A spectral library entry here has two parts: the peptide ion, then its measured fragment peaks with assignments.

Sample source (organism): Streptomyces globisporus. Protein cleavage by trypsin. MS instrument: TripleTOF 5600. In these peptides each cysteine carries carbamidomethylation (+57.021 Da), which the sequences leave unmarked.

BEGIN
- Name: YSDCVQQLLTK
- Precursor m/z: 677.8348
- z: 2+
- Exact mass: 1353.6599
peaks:
84.084 | 0.04
86.097 | 0.07 (Imm-L/I)
91.057 | 0.06
119.054 | 0.05
133.046 | 0.07
133.061 | 0.05
136.077 | 1.00 (Imm-Y)
147.116 | 0.14
178.088 | 0.08
203.064 | 0.05
223.107 | 0.24 (a(2))
223.116 | 0.15
228.142 | 0.04
230.150 | 0.04 (y(2)-H2O)
248.164 | 0.26 (y(2))
251.105 | 0.15 (b(2))
257.127 | 0.07 (internal-QQ)
257.142 | 0.10
259.162 | 0.04
272.087 | 0.04
276.069 | 0.06
284.121 | 0.04
348.127 | 0.04
353.183 | 0.05
356.194 | 0.04 (internal-VQQ)
361.246 | 0.15 (y(3))
361.259 | 0.08
363.096 | 0.08 (internal-SDC)
366.131 | 0.09 (b(3))
370.214 | 0.07
371.152 | 0.05
383.155 | 0.06
474.322 | 0.09 (y(4))
498.156 | 0.04
516.215 | 0.04
526.154 | 0.05 (b(4))
526.181 | 0.03
584.372 | 0.06 (y(5)-H2O)
585.351 | 0.04 (y(5)-NH3)
602.378 | 0.08
602.395 | 0.09 (y(5))
602.409 | 0.05
668.825 | 0.04 (p-H2O++)
712.391 | 0.04
713.410 | 0.09 (y(6)-NH3)
713.443 | 0.07
730.413 | 0.09
730.427 | 0.13
730.447 | 0.22 (y(6))
730.465 | 0.14
753.295 | 0.04 (b(6))
829.481 | 0.06
829.509 | 0.19 (y(7))
829.538 | 0.09
829.556 | 0.04
831.377 | 0.05
989.497 | 0.03
989.535 | 0.10 (y(8))
989.562 | 0.13
1104.583 | 0.23 (y(9))
1191.557 | 0.12 (b(10)-NH3)
1191.585 | 0.10
1191.611 | 0.22 (y(10))
1201.610 | 0.04
END
Confidence in the match: 99%

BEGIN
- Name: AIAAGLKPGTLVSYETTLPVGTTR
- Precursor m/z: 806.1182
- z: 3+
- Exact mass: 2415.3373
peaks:
72.083 | 0.08 (Imm-V)
86.100 | 0.30
110.074 | 0.07
129.103 | 0.12
136.078 | 0.35 (Imm-Y)
157.137 | 0.23
173.095 | 0.08
175.124 | 0.08
185.129 | 0.15 (b(2))
185.137 | 0.12
201.090 | 0.17
223.110 | 0.12
229.119 | 0.09
235.145 | 0.08
256.165 | 0.08 (b(3))
256.173 | 0.09
263.143 | 0.09
383.159 | 0.06
384.233 | 0.10
434.239 | 0.11 (y(4))
468.285 | 0.08 (internal-PGTLV)
469.307 | 0.07
497.304 | 0.16 (b(6))
497.318 | 0.07
529.264 | 0.08
630.328 | 0.35
630.353 | 1.00 (y(6))
743.408 | 0.10
743.443 | 0.22 (y(7))
758.343 | 0.08
828.457 | 0.06 (b(17)-H2O++)
844.485 | 0.24 (y(8))
844.518 | 0.08
945.505 | 0.14
945.538 | 0.31 (y(9))
945.556 | 0.16
972.445 | 0.07
972.463 | 0.07
973.466 | 0.07
973.493 | 0.07
993.589 | 0.09
993.614 | 0.06 (b(11))
1063.586 | 0.10
1063.630 | 0.07
1064.587 | 0.11
1074.557 | 0.14
1074.595 | 0.16 (y(10))
1092.658 | 0.12 (b(12))
1092.702 | 0.08
1161.673 | 0.08
1179.706 | 0.06 (b(13))
1237.615 | 0.08
1237.653 | 0.06 (y(11))
1324.669 | 0.13 (y(12))
1324.722 | 0.06
1324.744 | 0.06 (b(14)-H2O)
1348.649 | 0.06
1610.797 | 0.11
1610.872 | 0.13
1610.905 | 0.23
1900.873 | 0.06
1901.930 | 0.08
2415.468 | 0.08
2415.525 | 0.16
END
Confidence in the match: 99%

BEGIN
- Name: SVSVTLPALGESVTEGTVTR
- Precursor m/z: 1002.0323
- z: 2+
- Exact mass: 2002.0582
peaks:
86.098 | 0.03 (Imm-L/I)
141.104 | 0.03
159.115 | 0.13 (a(2))
169.099 | 0.07 (b(2)-H2O)
175.120 | 0.04 (y(1))
187.109 | 0.11 (b(2))
187.145 | 0.03 (internal-TL-CO)
201.127 | 0.03
215.140 | 0.03 (internal-TL)
227.177 | 0.02
252.139 | 0.02
256.131 | 0.12 (b(3)-H2O)
266.151 | 0.03
270.147 | 0.13
274.142 | 0.06 (b(3))
282.183 | 0.05 (internal-LPA)
284.167 | 0.02
288.151 | 0.04
288.165 | 0.04
339.165 | 0.04
355.196 | 0.07 (b(4)-H2O)
365.224 | 0.04
383.227 | 0.03
383.240 | 0.03
417.210 | 0.03
420.225 | 0.03
434.246 | 0.04
438.237 | 0.08
452.251 | 0.09
456.233 | 0.03
456.249 | 0.07 (b(5)-H2O)
470.261 | 0.04
474.259 | 0.03 (b(5))
533.291 | 0.05
533.308 | 0.12 (y(5))
551.317 | 0.06
551.335 | 0.03
569.320 | 0.03
569.340 | 0.03 (b(6)-H2O)
708.869 | 0.05 (y(14)++)
763.380 | 0.04
862.469 | 0.02 (y(8))
949.479 | 0.08
949.512 | 0.07 (y(19)-H2O++)
1078.524 | 0.03 (y(10))
1078.565 | 0.02
1135.502 | 0.04
1135.521 | 0.09
1135.541 | 0.15
1135.566 | 0.19 (y(11))
1135.611 | 0.05
1248.615 | 0.05
1248.643 | 0.03 (y(12))
1248.673 | 0.05
1319.636 | 0.03
1319.665 | 0.04
1319.693 | 0.04 (y(13))
1372.702 | 0.02
1398.670 | 0.03
1398.720 | 0.04 (y(14)-H2O)
1398.751 | 0.04
1416.620 | 0.03
1416.717 | 1.00 (y(14))
1416.749 | 0.68
END
Confidence in the match: 99%

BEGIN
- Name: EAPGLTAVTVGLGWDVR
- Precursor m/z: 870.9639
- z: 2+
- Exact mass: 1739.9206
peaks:
70.066 | 0.25 (Imm-P)
86.098 | 0.45 (Imm-L/I)
110.071 | 0.24
155.084 | 0.96
172.106 | 0.19
173.094 | 0.31 (a(2))
175.120 | 0.58 (y(1))
240.173 | 0.44
268.164 | 0.55 (internal-PGL)
268.175 | 0.33
274.182 | 0.88 (y(2))
274.193 | 1.00
309.157 | 0.15
337.156 | 0.20 (b(4)-H2O)
351.196 | 0.43
351.206 | 0.38
369.196 | 0.14
369.216 | 0.23 (internal-PGLT)
412.246 | 0.15
422.236 | 0.26
422.250 | 0.22
440.242 | 0.35
440.263 | 0.29
468.247 | 0.17 (b(5))
539.312 | 0.22
622.347 | 0.17
632.304 | 0.14
632.316 | 0.17 (y(5))
632.327 | 0.24
745.394 | 0.15 (y(6))
770.907 | 0.19
770.930 | 0.43 (y(15)++)
802.398 | 0.49
802.416 | 0.68 (y(7))
802.442 | 0.33
802.459 | 0.20
901.458 | 0.18
901.484 | 0.34 (y(8))
901.508 | 0.31
901.543 | 0.14
1002.498 | 0.57
1002.515 | 0.70
1002.530 | 0.56 (y(9))
1002.545 | 0.77
1002.566 | 0.37
1002.582 | 0.33
1101.548 | 0.22
1101.567 | 0.31
1101.585 | 0.54
1101.609 | 0.61 (y(10))
1101.627 | 0.40
1101.648 | 0.27
1172.586 | 0.15
1172.606 | 0.23
1172.623 | 0.48
1172.640 | 0.58 (y(11))
1172.680 | 0.38
1273.618 | 0.26
1273.644 | 0.42
1273.665 | 0.48
1273.681 | 0.40
1273.695 | 0.60 (y(12))
1273.713 | 0.50
1273.739 | 0.27
END
Confidence in the match: 99%

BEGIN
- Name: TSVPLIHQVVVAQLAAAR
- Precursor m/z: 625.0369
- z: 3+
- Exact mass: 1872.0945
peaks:
72.083 | 0.31 (Imm-V)
86.099 | 0.21 (Imm-L/I)
110.073 | 0.14 (Imm-H)
161.093 | 0.17 (a(2))
171.079 | 0.15 (b(2)-H2O)
175.120 | 0.14 (y(1))
183.150 | 0.09
189.087 | 0.30 (b(2))
201.123 | 0.07
211.142 | 0.09
211.152 | 0.07
266.129 | 0.09
270.136 | 0.14
270.148 | 0.36 (b(3)-H2O)
317.191 | 0.09 (y(3))
388.225 | 0.19 (y(4))
388.240 | 0.16
461.285 | 0.06 (internal-PLIH)
501.319 | 0.22 (y(5))
501.339 | 0.06
514.292 | 0.20
514.313 | 0.10
589.341 | 0.08
589.353 | 0.07
629.376 | 0.24 (y(6))
631.863 | 0.15 (y(12)++)
688.399 | 0.21
688.421 | 0.25 (y(13)++)
700.382 | 0.14
700.396 | 0.15
700.418 | 0.28 (y(7))
700.439 | 0.10
787.469 | 0.18
787.493 | 0.11
793.449 | 0.35
793.482 | 1.00 (y(15)++)
799.448 | 0.13
799.471 | 0.22 (y(8))
799.489 | 0.17
843.024 | 0.09 (y(16)++)
886.515 | 0.08
886.533 | 0.06 (y(17)++)
886.551 | 0.11
898.505 | 0.08
898.524 | 0.16
898.547 | 0.27 (y(9))
898.576 | 0.14
905.471 | 0.08
975.559 | 0.07 (b(9))
997.590 | 0.20
997.616 | 0.18 (y(10))
997.639 | 0.11
1074.609 | 0.10
1074.649 | 0.07 (b(10))
1081.626 | 0.08
1082.587 | 0.06
1125.638 | 0.15
1125.666 | 0.29 (y(11))
1125.704 | 0.07
1244.694 | 0.09
1248.675 | 0.08
1262.699 | 0.14
1579.884 | 0.08
1872.082 | 0.18
END
Confidence in the match: 99%

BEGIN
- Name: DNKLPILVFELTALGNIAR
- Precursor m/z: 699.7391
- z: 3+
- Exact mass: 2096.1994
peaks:
70.065 | 0.19 (Imm-P)
84.082 | 0.26
86.097 | 0.82 (Imm-L/I)
120.079 | 0.36 (Imm-F)
120.086 | 0.62
129.105 | 0.37
143.157 | 0.23
175.117 | 0.23 (y(1))
211.150 | 0.22
215.141 | 0.22
219.144 | 0.17
277.125 | 0.20
447.274 | 0.14 (b(8)++)
471.243 | 0.21
471.260 | 0.31 (b(4))
473.274 | 0.33 (y(4))
530.287 | 0.56
530.298 | 0.47
530.309 | 1.00 (y(5))
643.359 | 0.23
643.372 | 0.17 (y(12)-H2O++)
643.385 | 0.53 (y(6))
643.400 | 0.61
643.416 | 0.23
681.387 | 0.15 (b(6))
681.401 | 0.15
681.412 | 0.15
714.399 | 0.31
714.411 | 0.39
714.422 | 0.34 (y(7))
714.433 | 0.21
714.449 | 0.29
766.479 | 0.22 (a(7))
794.460 | 0.24
794.476 | 0.16 (b(7))
794.492 | 0.43
815.454 | 0.51
815.478 | 0.45 (y(8))
815.494 | 0.32
815.524 | 0.21
857.520 | 0.15
893.504 | 0.24
893.536 | 0.43
893.549 | 0.24 (b(8))
893.578 | 0.37
928.522 | 0.19
928.554 | 0.24 (y(9))
928.567 | 0.16
1039.596 | 0.18 (y(10)-H2O)
1040.650 | 0.17
1056.557 | 0.23
1169.648 | 0.17 (b(10))
1169.675 | 0.15
1204.644 | 0.18 (y(11))
1397.756 | 0.31
1397.810 | 0.19
1397.834 | 0.19
1436.792 | 0.15 (b(13)-H2O)
1559.864 | 0.15
1683.856 | 0.16
1831.944 | 0.18
2443.275 | 0.19
2593.697 | 0.14
2626.508 | 0.16
END
Confidence in the match: 99%